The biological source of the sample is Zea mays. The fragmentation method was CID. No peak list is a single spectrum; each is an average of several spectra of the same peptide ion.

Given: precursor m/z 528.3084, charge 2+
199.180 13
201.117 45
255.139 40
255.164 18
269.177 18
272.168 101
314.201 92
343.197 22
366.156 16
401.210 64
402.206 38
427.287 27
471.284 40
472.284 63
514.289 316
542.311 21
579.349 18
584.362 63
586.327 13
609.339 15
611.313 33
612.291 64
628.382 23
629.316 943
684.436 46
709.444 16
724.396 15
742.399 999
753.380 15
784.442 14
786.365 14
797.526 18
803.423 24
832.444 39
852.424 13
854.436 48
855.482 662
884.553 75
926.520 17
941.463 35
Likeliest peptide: SLLIDLEPR
Probability: 0.99
Formula: C47H82N12O15 | Intensity explained: 83% | Cleavages seen: 6 of 8
Labelled peaks: 272.168: y2 | 401.210: y3 | 514.289: y4 | 629.316: y5 | 742.399: y6 | 855.482: y7 | 201.117: b2 | 314.201: b3 | 427.287: b4 | 542.311: b5 | 784.442: b7 | 255.139: y2-NH3 | 611.313: y5-H2O | 612.291: y5-NH3 | 724.396: y6-H2O